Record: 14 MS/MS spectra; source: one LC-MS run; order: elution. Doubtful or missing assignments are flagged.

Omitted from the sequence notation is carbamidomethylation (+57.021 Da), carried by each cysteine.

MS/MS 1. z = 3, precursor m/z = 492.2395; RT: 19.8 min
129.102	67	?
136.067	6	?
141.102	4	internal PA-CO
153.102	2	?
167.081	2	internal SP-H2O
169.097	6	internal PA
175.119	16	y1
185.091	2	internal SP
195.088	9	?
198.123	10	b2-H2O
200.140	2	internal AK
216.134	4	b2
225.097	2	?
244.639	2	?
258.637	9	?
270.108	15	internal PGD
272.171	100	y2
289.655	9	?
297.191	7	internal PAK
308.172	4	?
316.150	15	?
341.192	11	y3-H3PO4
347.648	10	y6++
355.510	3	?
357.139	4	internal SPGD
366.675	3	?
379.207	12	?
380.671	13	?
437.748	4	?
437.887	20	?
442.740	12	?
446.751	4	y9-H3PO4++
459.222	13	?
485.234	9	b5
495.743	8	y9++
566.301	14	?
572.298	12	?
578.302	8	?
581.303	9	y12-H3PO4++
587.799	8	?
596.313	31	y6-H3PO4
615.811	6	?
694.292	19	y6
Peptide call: KSPGDPAKPASS(ph)PR
Estimated probability: 0.90
Theoretical neutral mass: 1473.6977 Da
Precursor mass error: -0.7 ppm
Source protein: Holliday junction recognition protein (HJURP, Q8NCD3)
Order taken from the database: K1-S2, P3-D5, P6-K8, P9-S12

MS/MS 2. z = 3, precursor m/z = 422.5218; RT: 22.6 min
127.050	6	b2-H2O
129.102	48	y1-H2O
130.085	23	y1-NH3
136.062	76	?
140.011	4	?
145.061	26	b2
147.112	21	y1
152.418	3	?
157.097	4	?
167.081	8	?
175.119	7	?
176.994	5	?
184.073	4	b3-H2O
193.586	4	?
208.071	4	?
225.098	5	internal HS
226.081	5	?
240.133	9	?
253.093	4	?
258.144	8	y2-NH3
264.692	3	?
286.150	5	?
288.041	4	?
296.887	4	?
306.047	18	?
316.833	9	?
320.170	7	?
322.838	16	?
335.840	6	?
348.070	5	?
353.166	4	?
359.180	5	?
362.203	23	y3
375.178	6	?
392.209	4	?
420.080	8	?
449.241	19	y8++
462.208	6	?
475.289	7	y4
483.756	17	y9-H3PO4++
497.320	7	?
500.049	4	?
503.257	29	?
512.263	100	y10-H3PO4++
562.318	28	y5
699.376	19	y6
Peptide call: GSGS(ph)PTHSLSQK
Estimated probability: 0.99
Theoretical neutral mass: 1264.5449 Da
Precursor mass error: -1.0 ppm
Source protein: Protein PIMREG (PIMREG, Q9BSJ6)
Order taken from the database: G1-S2, G3-S4, P5-T6, S10-Q11

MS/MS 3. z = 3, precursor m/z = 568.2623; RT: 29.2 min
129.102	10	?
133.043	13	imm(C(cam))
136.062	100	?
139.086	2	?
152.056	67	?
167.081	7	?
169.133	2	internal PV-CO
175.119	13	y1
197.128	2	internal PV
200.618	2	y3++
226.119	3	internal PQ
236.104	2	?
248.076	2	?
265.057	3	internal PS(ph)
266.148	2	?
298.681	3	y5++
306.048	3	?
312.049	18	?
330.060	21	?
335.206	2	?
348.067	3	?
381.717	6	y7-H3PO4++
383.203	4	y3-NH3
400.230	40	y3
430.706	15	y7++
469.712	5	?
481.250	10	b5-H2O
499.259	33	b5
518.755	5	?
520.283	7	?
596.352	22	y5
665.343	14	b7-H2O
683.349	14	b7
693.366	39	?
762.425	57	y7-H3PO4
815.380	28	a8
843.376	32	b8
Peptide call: RSPASPSCPS(ph)PVPQR
Estimated probability: 0.90
Theoretical neutral mass: 1701.7658 Da
Precursor mass error: -0.4 ppm
Source protein: TANK-binding kinase 1-binding protein 1 (TBKBP1, A7MCY6)
Order taken from the database: R1-S5, P6-S7, P9-S10, P11-V12, P13-Q14

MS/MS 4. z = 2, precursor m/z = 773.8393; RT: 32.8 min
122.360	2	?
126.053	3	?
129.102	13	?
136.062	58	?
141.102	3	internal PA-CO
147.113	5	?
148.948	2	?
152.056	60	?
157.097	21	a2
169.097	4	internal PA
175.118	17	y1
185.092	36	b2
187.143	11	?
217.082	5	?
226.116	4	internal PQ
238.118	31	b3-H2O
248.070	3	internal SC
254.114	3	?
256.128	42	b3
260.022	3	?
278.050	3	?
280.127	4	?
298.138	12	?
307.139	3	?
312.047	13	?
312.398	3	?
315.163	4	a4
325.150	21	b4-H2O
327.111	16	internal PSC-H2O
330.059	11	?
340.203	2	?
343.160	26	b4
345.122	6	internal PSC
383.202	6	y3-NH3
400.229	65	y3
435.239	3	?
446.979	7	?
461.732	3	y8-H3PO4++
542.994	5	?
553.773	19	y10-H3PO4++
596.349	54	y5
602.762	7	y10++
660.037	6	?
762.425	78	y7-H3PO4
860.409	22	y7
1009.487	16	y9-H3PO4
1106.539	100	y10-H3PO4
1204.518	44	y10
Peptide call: SPASPSCPS(ph)PVPQR
Estimated probability: 0.99
Theoretical neutral mass: 1545.6647 Da
Precursor mass error: -0.4 ppm
Source protein: TANK-binding kinase 1-binding protein 1 (TBKBP1, A7MCY6)
Order taken from the database: S1-P2, P5-C7, P8-S9, P10-V11, P12-Q13

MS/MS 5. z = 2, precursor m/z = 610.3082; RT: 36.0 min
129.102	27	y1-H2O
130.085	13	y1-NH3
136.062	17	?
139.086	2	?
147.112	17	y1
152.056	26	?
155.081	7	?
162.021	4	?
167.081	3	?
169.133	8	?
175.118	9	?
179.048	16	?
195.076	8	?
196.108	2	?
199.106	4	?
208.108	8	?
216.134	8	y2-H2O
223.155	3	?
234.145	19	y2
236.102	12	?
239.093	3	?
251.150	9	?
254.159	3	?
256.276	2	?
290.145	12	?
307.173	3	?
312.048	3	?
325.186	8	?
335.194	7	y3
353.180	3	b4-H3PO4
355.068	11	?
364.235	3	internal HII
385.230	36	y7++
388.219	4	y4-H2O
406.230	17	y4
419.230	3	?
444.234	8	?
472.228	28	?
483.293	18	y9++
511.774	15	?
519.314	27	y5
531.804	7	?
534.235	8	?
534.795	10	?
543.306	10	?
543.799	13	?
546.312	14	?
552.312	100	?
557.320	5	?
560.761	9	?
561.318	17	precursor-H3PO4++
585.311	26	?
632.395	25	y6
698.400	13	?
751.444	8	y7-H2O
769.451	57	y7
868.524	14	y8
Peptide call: SS(ph)PVHIIATSK
Estimated probability: 0.75
Not ruled out: S(ph)SPVHIIATSK, probability 0.25
Same sequence; the site is what is uncertain.
Source protein: HMG box-containing protein 1 (HBP1, O60381)

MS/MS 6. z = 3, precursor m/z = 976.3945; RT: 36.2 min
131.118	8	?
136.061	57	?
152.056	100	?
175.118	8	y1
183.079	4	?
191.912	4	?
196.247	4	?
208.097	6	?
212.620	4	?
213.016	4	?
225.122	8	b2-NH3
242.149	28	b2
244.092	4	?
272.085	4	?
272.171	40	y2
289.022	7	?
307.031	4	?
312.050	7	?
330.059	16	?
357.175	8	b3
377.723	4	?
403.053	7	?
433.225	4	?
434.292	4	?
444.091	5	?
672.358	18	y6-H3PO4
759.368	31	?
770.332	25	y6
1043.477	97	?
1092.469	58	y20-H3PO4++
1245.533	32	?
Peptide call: LQDSSDPDTGSEEEGSSRLS(ph)PPHS(ph)PR
Estimated probability: 0.25
Not ruled out: LQDSSDPDTGS(ph)EEEGSSRLSPPHS(ph)PR, probability 0.15; LQDSSDPDT(ph)GSEEEGSSRLSPPHS(ph)PR, probability 0.10
Same sequence; the site is what is uncertain.

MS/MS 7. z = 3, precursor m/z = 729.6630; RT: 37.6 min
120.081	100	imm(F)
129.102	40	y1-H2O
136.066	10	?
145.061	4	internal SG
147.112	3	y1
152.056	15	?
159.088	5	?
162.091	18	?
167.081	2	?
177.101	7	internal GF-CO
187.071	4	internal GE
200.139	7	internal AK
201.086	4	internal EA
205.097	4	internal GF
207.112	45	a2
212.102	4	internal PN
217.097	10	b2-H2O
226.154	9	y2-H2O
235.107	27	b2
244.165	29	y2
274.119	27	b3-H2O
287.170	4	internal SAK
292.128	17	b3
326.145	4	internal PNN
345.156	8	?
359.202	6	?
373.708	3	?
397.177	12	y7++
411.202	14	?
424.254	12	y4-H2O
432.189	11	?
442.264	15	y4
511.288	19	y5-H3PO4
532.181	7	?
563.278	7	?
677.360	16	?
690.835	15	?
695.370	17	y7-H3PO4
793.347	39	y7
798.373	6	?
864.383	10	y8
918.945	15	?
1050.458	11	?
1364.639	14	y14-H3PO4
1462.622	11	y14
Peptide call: FSGFSAKPNNSGEAPSS(ph)PTPK
Estimated probability: 0.95
Theoretical neutral mass: 2185.9681 Da
Precursor mass error: -0.4 ppm
Source protein: DNA ligase 3 (LIG3, P49916)
Order taken from the database: F1-S2, F4-K7, P8-E13, P15-S17, P18-T19

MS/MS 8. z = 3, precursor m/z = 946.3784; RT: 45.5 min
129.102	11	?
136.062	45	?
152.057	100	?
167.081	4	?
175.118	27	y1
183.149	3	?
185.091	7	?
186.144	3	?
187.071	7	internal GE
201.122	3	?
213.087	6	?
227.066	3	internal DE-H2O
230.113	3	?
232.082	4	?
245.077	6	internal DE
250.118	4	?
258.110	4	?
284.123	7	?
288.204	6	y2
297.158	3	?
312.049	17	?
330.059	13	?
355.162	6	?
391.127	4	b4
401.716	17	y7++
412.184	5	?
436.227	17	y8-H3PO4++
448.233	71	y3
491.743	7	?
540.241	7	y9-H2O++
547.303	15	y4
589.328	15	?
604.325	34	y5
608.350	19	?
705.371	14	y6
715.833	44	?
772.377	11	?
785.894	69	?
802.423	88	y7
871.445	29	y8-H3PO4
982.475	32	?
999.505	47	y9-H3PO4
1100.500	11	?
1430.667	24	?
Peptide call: MGSDGESDQASGTSSDEVQS(ph)PTGVCLR
Estimated probability: 0.90
Theoretical neutral mass: 2836.1165 Da
Precursor mass error: -1.1 ppm
Source protein: Cyclin-dependent kinase 17 (CDK17, Q00537)
Order taken from the database: M1-D4, G5-S20

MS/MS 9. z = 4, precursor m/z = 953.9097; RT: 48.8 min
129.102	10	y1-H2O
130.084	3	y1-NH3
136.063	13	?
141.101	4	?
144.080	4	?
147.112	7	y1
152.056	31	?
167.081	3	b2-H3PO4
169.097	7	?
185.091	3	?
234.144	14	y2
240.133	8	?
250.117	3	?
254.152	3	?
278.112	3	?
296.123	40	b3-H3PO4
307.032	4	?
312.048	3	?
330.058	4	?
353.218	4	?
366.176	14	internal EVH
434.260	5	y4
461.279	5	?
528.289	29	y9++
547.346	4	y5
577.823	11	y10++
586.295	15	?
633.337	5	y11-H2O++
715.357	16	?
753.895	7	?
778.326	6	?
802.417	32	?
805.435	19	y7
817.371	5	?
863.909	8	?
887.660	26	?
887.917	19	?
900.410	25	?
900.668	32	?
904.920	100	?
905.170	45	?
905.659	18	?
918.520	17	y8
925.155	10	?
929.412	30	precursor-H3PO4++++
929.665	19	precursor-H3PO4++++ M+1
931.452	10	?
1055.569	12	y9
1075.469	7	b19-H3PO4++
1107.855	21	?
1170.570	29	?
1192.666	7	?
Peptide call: S(ph)PEGEQEDRPGLHAYEKEDS(ph)DEVHLEELSLSK
Estimated probability: 0.80
Not ruled out: S(ph)PEGEQEDRPGLHAY(ph)EKEDSDEVHLEELSLSK, probability 0.10
Same sequence; the site is what is uncertain.
Source protein: Lymphocyte-specific protein 1 (LSP1, P33241)

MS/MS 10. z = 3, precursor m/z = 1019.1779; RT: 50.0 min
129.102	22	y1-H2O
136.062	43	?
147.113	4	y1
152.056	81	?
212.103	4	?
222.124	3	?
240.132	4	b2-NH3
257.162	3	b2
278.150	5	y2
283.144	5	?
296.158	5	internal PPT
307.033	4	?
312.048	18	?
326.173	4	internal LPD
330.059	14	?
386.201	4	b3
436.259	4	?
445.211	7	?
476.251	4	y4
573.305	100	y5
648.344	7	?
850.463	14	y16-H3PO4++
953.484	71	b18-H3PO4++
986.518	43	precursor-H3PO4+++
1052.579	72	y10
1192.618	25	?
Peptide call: KQELANSSDATLPDRPLS(ph)PPLTAPPTMK
Estimated probability: 0.90
Theoretical neutral mass: 3054.5097 Da
Precursor mass error: +0.7 ppm
Source protein: Rap1 GTPase-activating protein 2 (RAP1GAP2, Q684P5)
Order taken from the database: K1-Q2, L4-S18, P19-A23, P25-T26

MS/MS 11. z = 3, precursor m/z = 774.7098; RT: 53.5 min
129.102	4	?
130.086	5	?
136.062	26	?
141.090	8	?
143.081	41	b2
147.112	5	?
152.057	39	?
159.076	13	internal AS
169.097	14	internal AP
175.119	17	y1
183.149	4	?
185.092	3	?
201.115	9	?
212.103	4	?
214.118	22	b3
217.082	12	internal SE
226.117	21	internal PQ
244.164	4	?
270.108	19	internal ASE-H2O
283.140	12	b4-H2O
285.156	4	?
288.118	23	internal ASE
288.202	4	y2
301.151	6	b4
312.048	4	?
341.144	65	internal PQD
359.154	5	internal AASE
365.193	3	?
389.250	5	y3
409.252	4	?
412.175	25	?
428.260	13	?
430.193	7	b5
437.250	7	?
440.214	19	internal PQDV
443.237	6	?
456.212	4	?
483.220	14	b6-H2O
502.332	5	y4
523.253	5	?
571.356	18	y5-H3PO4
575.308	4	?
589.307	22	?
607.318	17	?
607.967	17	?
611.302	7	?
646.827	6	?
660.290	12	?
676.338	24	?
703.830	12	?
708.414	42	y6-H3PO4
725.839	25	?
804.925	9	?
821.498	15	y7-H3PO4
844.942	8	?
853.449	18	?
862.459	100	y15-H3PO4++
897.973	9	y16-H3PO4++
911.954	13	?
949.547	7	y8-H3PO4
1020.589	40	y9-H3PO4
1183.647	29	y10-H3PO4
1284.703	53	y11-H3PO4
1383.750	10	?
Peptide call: AAASEAPQDVTYAQLHS(ph)LTLR
Estimated probability: 0.99
Theoretical neutral mass: 2321.1053 Da
Precursor mass error: +1.0 ppm
Order taken from the database: A6-S17

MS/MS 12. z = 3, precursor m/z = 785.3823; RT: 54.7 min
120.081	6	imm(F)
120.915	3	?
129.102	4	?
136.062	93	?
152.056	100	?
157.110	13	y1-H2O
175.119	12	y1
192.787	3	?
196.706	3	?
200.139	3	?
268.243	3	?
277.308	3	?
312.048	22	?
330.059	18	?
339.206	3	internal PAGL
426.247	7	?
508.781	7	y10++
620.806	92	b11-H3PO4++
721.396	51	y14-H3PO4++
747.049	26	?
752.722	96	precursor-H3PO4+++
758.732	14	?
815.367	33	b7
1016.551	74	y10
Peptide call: RPMDSLDSRLS(ph)PPAGLFTSAR
Estimated probability: 0.55
Not ruled out: RPMDSLDS(ph)RLSPPAGLFTSAR, probability 0.05
Same sequence; the site is what is uncertain.

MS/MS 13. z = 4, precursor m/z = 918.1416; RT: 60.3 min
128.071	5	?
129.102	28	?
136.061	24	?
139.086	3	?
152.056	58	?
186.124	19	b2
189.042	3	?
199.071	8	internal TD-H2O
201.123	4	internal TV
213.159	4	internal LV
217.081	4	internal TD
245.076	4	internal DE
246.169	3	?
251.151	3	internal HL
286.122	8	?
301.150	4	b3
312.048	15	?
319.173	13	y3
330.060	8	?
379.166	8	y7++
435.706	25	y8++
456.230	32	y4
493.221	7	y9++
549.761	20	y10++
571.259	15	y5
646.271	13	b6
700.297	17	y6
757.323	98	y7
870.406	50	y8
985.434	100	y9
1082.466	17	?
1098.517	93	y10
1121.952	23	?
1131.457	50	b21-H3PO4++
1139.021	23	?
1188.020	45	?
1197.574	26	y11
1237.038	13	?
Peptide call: GKDETDS(ph)PTVHLGLDSDS(ph)ESELVIDLGEDHSGR
Estimated probability: 0.25
Not ruled out: GKDETDS(ph)PTVHLGLDS(ph)DSESELVIDLGEDHSGR, probability 0.25; GKDETDS(ph)PTVHLGLDSDSES(ph)ELVIDLGEDHSGR, probability 0.20; GKDETDS(ph)PT(ph)VHLGLDSDSESELVIDLGEDHSGR, probability 0.05
Same sequence; the site is what is uncertain.

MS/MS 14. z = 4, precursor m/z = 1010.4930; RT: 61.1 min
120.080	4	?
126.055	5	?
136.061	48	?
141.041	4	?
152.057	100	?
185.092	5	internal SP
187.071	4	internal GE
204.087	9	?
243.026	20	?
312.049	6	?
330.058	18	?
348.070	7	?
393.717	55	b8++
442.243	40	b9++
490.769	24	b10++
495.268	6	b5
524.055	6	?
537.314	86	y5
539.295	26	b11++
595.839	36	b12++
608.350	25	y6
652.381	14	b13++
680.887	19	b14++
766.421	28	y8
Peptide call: GSPPRPPPPPPLLGTVSS(ph)PSSS(ph)PTHLWTGEVSAAPPPAR
Estimated probability: 0.15
Not ruled out: GSPPRPPPPPPLLGTVSS(ph)PSSSPTHLWT(ph)GEVSAAPPPAR, probability 0.10; GSPPRPPPPPPLLGTVSSPSSS(ph)PTHLWT(ph)GEVSAAPPPAR, probability 0.10
Same sequence; the site is what is uncertain.

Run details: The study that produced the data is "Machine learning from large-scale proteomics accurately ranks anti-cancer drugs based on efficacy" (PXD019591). Organism of origin: Homo sapiens. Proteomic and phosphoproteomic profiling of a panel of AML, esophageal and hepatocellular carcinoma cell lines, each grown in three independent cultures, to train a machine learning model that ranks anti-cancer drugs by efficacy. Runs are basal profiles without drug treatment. Sample details: material: cancer cell line. Peptides were generated by digestion with trypsin. Note that the instrument was Q Exactive Plus.